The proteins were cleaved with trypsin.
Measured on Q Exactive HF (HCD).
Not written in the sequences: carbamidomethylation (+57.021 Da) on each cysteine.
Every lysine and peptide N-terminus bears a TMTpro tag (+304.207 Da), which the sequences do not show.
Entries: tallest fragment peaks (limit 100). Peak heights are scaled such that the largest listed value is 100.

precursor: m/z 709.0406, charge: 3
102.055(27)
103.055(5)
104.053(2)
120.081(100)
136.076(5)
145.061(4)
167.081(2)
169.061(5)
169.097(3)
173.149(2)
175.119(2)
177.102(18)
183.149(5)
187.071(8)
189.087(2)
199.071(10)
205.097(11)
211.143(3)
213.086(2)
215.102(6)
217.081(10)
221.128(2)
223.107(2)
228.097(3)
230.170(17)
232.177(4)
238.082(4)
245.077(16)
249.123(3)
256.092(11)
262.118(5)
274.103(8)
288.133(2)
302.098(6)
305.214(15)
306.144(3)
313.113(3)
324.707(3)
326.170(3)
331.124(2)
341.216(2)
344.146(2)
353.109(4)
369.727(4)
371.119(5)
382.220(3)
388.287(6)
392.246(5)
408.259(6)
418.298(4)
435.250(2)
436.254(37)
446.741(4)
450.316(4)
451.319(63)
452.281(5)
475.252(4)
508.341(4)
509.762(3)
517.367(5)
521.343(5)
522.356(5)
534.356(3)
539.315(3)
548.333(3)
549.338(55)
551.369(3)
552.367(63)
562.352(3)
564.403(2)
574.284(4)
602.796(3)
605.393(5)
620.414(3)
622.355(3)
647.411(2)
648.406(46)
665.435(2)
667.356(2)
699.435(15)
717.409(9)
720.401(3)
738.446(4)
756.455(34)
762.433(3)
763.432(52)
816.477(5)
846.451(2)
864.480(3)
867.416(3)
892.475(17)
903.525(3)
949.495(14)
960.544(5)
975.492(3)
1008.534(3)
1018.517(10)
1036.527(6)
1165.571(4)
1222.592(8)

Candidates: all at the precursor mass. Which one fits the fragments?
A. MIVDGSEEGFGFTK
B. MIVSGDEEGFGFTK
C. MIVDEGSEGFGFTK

C, which is MIVDEGSEGFGFTK. Count of matched b and y ions: 13 for A, 12 for B and 15 for C.

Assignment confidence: 99%
Peaks accounted for: 451.319 [y1] | 552.367 [y2] | 699.435 [y3] | 756.455 [y4] | 903.525 [y5] | 960.544 [y6] | 436.254 [b1] | 549.338 [b2] | 648.406 [b3] | 763.432 [b4] | 892.475 [b5] | 949.495 [b6] | 1036.527 [b7] | 1165.571 [b8] | 1222.592 [b9] | 534.356 [y2-H2O] | 341.216 [y3-H2O++] | 738.446 [y4-H2O] | 369.727 [y4-H2O++] | 1018.517 [b7-H2O] | 408.259 [a1] | 521.343 [a2] | 620.414 [a3] | 864.480 [a5] | 1008.534 [a7] | 145.061 [int(GS)] | 169.061 [int(EG-H2O)] | 177.102 [int(GF-CO)] | 187.071 [int(EG)] | 189.087 [int(SE-CO)] | 199.071 [int(SE-H2O)] | 205.097 [int(GF)] | 215.102 [int(VD)] | 217.081 [int(SE)] | 221.128 [int(FT-CO)] | 245.077 [int(DE)] | 249.123 [int(FT)] | 256.092 [int(EGS-H2O)] | 262.118 [int(GFG)] | 274.103 [int(EGS)] | 288.133 [int(GFT-H2O)] | 302.098 [int(DEG)] | 306.144 [int(GFT)] | 331.124 [int(GSEG)] | 344.146 [int(VDE)] | 102.055 [Imm-E] | 104.053 [Imm-M] | 120.081 [Imm-F] | 305.214 [cleaved tag]